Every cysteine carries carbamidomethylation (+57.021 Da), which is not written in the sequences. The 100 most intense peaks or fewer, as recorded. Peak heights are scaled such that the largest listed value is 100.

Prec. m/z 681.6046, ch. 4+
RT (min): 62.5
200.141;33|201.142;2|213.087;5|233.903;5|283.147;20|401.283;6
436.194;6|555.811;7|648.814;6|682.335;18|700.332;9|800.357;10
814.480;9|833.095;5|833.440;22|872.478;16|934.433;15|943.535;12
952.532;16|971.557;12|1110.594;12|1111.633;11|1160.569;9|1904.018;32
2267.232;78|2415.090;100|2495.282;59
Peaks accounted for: 200.14 a2, 201.14 a2 isotope, 213.09 int DP, 401.28 y3, 872.48 y7, 943.54 y16-H2O++, 952.53 y16++, 971.56 y8, 1904.02 y16, 2267.23 y19
Hits:
* NINDPEHPLTLEELHVVQEDLIR	0.60
Observed mass: 2722.389 Da

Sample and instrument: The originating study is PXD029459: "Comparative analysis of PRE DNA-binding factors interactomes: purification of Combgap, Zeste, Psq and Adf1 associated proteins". The sample was prepared from Drosophila melanogaster. Digest: trypsin. Analysis was carried out on Orbitrap Fusion Lumos.